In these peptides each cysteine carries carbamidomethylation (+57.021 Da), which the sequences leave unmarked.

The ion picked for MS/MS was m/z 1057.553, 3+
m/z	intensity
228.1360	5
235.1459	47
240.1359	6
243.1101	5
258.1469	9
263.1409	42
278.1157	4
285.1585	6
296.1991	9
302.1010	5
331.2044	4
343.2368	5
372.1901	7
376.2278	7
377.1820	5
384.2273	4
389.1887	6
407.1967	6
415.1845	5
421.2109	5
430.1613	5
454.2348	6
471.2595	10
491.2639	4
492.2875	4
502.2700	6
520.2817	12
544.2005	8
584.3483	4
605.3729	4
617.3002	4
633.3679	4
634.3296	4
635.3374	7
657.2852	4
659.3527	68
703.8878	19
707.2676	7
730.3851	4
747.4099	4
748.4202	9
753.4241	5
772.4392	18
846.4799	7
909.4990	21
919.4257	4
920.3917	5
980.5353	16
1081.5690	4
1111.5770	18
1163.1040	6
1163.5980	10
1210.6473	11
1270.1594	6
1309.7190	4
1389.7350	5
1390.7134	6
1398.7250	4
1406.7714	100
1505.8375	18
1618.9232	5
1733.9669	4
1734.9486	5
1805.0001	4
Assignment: YVISGINVYNQDADIVPVVMAHLPAGTSAR, secure
Modifications: none
Chemical formula: C141H224N38O43S
Monoisotopic mass: 3169.6230 Da
Bonds covered: 20 of 29
Organism: Bombyx mori
Neutral mass: 3169.637 Da
Order not shown by the fragments: Y1-V2, S4-G5, N10-D12, P24-A25, G26-R30
Assigned peaks: y5+ 491.26, y7+ 659.35, y8+ 772.44, y9+ 909.50, y10+ 980.54, y11+ 1111.58, y12+ 1210.65, y13+ 1309.72, y14+ 1406.77, y14++ 703.89, y15+ 1505.84, y15++ 753.42, y16+ 1618.92, y17+ 1733.97, y18+ 1805.00, y21++ 1081.57, y22++ 1163.10, b2+ 263.14, b3+ 376.23, b5+ 520.28, b6+ 633.37, b7+ 747.41, b8+ 846.48, y14-NH3+ 1389.74, b5-H2O+ 502.27, b7-NH3+ 730.39, a2+ 235.15, a5+ 492.29, a6+ 605.37, int IN 228.14, int ISG-H2O 240.14, int NQ 243.11, int ISG 258.15, int YN 278.12, int GIN 285.16, int VPV 296.20, int DAD 302.10, int SGIN 372.19, int GINV 384.23, int DADI 415.18, int QDAD 430.16, int PVVMAH 635.34, y22++ M+1 1163.60

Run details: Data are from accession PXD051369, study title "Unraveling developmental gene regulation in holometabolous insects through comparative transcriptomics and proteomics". This sample is of Bombyx mori origin. Recorded for this sample: material: whole animal; time: egg, freshly laid (white); stage: egg. Proteolysis: trypsin. Fragmentation by HCD; spectra measured on Orbitrap Exploris 480.